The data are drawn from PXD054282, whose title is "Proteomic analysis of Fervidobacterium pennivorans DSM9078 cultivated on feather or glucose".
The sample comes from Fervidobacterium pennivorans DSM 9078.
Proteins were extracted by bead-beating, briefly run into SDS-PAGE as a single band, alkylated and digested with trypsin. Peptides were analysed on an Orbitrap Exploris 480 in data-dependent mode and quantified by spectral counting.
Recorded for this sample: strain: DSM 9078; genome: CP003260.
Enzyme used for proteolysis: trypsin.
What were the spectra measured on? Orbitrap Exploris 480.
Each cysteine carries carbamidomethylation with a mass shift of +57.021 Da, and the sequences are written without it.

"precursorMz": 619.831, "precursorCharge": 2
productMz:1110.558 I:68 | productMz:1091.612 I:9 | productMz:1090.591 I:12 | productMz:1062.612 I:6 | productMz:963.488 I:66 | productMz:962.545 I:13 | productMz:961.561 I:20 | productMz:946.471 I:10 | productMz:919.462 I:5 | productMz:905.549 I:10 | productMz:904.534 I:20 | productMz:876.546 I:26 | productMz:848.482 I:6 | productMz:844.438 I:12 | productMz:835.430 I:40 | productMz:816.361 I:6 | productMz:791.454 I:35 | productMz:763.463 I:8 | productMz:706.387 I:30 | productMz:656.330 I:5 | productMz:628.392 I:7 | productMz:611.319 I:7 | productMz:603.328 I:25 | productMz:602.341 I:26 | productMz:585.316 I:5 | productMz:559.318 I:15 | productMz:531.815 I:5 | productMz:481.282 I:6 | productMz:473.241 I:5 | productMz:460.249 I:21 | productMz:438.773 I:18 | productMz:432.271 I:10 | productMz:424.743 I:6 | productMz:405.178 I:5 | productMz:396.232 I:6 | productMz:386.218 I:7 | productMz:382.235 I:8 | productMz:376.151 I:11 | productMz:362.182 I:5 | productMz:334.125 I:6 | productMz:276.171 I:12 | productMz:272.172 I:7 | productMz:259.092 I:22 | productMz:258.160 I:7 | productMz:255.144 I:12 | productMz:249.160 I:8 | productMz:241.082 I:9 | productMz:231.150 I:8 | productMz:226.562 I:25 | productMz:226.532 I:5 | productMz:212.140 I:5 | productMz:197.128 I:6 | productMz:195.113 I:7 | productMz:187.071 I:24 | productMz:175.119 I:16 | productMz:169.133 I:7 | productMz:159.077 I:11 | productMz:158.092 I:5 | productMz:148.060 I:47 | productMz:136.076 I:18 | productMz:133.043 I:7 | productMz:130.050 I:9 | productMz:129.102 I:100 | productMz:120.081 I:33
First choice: KFQEFVSTPR [high]
Modifications: none | Molecular formula: C57H87N15O16 | Explained intensity: 35% | Backbone bonds with an ion: 8 of 9 | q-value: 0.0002 | Source protein: ABC-type dipeptide transport system, periplasmic component (Ferpe_0761, H9UBI5) | Residues: 528-537 | Species: Fervidobacterium pennivorans | Measured neutral mass: 1237.647 Da | Order not shown by the fragments: S7-T8
Peak assignments:
1110.558	y9
963.488	y8
835.430	y7
120.081	F immonium
706.387	y6
460.249	y4
175.119	y1
559.318	y5
276.171	b2
255.144	y2-NH3
272.172	y2
386.218	b3-H2O
258.160	b2-H2O
611.319	p-NH3²⁺
158.092	y1-NH3
405.178	internal FQE
473.241	y8-H2O²⁺